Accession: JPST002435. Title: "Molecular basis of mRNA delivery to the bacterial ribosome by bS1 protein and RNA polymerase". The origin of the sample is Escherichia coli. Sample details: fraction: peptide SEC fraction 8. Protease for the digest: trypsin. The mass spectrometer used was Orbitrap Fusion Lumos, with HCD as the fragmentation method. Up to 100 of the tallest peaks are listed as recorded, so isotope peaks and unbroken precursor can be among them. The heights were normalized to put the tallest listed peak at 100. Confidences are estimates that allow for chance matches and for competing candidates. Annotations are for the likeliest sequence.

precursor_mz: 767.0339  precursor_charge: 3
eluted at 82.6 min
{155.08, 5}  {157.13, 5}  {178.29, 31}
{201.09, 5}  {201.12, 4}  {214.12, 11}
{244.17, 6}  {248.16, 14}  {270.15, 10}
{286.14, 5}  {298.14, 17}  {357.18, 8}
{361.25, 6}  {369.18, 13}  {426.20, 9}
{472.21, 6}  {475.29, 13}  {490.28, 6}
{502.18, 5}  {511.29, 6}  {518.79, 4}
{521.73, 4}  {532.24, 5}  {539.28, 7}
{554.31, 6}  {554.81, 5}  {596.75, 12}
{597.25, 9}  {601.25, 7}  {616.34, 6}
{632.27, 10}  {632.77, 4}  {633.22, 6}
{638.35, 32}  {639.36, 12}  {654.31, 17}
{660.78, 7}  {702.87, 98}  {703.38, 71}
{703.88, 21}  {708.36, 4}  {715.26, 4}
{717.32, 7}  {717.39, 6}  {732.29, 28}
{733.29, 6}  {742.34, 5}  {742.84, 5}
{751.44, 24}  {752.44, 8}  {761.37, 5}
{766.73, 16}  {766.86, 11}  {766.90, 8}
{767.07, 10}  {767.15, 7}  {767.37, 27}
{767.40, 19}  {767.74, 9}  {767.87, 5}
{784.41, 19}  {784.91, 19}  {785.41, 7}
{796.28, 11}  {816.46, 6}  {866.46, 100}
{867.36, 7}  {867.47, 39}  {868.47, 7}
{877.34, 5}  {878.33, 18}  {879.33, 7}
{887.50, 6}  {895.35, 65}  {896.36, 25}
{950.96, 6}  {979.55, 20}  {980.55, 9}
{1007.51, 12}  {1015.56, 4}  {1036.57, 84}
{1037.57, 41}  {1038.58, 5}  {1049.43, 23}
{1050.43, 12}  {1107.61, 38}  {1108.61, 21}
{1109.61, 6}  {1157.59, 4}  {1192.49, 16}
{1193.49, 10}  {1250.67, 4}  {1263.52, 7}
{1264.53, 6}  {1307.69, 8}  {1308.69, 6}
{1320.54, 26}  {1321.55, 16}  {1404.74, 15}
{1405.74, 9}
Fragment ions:
  155.08 int. PG
  201.09 int. GE(me)
  214.12 b2
  248.16 y2
  286.14 int. GID
  298.14 int. PGE(me)
  357.18 b3
  361.25 y3
  369.18 int. PGE(me)A
  426.20 int. PGE(me)AG
  472.21 b4
  475.29 y4
  490.28 y8²⁺
  502.18 int. NE(me)DE
  518.79 y9²⁺
  539.28 int. PGE(me)AGI
  554.31 y10²⁺
  554.81 y10²⁺ 13C
  601.25 b5
  638.35 y5
  639.36 y5 13C
  702.87 y13²⁺
  703.38 y13²⁺ 13C
  703.88 y13²⁺ 13C2
  715.26 b6-NH3
  732.29 b6
  733.29 b6 13C
  751.44 y6
  752.44 y6 13C
  784.41 y14²⁺
  784.91 y14²⁺ 13C
  785.41 y14²⁺ 13C2
  866.46 y7
  867.36 a7
  867.47 y7 13C
  868.47 y7 13C2
  877.34 b7-H2O
  878.33 b7-NH3
  879.33 b7-NH3 13C
  895.35 b7
  896.36 b7 13C
  979.55 y8
  980.55 y8 13C
  1036.57 y9
  1037.57 y9 13C
  1038.58 y9 13C2
  1049.43 b9
  1050.43 b9 13C
  1107.61 y10
  1108.61 y10 13C
  1109.61 y10 13C2
  1192.49 b10
  1193.49 b10 13C
  1250.67 y11
  1263.52 b11
  1264.53 b11 13C
  1307.69 y12
  1308.69 y12 13C
  1320.54 b12
  1321.55 b12 13C
  1404.74 y13
  1405.74 y13 13C
Best match: VNE(me)DEMYPGE(me)AGIDIYNLTK
Probability correct: 85%
Mods: methylation on E3 and methylation on E10 | Calculated mass: 2298.0726 Da | Matched intensity: 78% | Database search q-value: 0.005 | From protein: DNA-directed RNA polymerase subunit beta (rpoB, P0A8V4) | Organism: Escherichia coli | Precursor neutral mass: 2298.080 Da | Order not shown by the fragments: V1-N2, T19-K20